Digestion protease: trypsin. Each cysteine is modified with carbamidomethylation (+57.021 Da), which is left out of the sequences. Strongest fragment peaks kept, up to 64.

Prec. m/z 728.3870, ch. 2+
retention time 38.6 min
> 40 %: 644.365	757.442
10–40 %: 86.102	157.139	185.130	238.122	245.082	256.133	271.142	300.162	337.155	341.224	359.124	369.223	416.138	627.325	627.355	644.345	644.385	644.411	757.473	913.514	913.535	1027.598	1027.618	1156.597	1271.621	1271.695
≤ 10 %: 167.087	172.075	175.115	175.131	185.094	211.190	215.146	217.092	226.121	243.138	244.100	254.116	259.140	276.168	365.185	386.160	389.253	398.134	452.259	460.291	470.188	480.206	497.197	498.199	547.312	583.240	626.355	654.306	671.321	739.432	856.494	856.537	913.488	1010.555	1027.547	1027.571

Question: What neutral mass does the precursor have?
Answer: 1454.759 Da, from (m/z − 1.00728) × 2.

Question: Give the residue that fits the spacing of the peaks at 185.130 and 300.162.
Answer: A difference of 115.032 is observed; it matches aspartate (D), residue mass 115.027.

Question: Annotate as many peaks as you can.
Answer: {"y1": 175.12, "y2": 276.17, "y3": 389.25, "y4": 460.29, "y5": 547.31, "y6": 644.37, "y7": 757.44, "y8": 856.54, "y9": 913.54, "y10": 1027.60, "y11": 1156.60, "y12": 1271.70, "b2": 185.13, "b3": 300.16, "y2-NH3": 259.14, "y6-H2O": 626.36, "y6-NH3": 627.36, "y7-H2O": 739.43, "y10-NH3": 1010.56, "y12-H2O++": 627.33, "b6-NH3": 583.24, "a2": 157.14, "internal NG": 172.08, "internal PS": 185.09, "internal PSA-H2O": 238.12, "internal DE": 245.08, "internal PSA": 256.13, "internal NGV": 271.14, "internal DEN": 359.12, "internal DENG": 416.14}

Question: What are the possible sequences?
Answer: {"AIDENGVIPSAITR": "very strong, 99%"}